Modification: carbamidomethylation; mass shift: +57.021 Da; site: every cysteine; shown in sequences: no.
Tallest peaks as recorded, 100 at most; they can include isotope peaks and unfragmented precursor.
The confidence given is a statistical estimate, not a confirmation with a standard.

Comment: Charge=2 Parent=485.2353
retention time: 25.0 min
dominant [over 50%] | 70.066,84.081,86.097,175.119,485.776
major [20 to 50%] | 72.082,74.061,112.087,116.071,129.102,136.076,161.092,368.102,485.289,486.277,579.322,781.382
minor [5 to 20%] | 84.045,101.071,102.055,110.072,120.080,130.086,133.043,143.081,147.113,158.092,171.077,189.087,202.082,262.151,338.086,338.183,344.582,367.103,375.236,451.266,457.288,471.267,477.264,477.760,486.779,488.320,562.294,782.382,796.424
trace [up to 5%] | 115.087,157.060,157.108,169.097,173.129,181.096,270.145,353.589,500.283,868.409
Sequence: TSSDQLYR, 0.99
Theoretical neutral mass: 968.4563 Da; Mass error: -0.3 ppm; Bonds covered: 6 of 7; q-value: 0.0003; Neutral mass: 968.456 Da; Residues the ladder does not order: S3-D4
Ion assignments:
74.061: a(1)
84.045: Q-NH3 immonium
86.097: L/I immonium
101.071: Q immonium
112.087: R-NH3 immonium
136.076: Y immonium
157.108: y(1)-H2O
158.092: y(1)-NH3
161.092: a(2)
171.077: b(2)-H2O
175.119: y(1)
189.087: b(2)
338.183: y(2)
451.266: y(3)
562.294: y(4)-NH3
579.322: y(4)
781.382: y(6)
782.382: y(6) iso1
868.409: y(7)

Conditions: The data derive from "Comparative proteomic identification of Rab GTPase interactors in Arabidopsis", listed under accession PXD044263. Species sampled: Arabidopsis thaliana. Conditions of this sample: strain: Col-0; material: roots; treatment: naphthyl acetic acid; dose: 5 µM; time: 3 days after treatment (17 days growth); medium: 0.3x Murashige and Skoog, 1% sucrose, liquid; extract: anti-GFP co-immunoprecipitation of crosslinked microsomes. Proteins were subjected to digestion with trypsin. Instrument of acquisition: Q Exactive.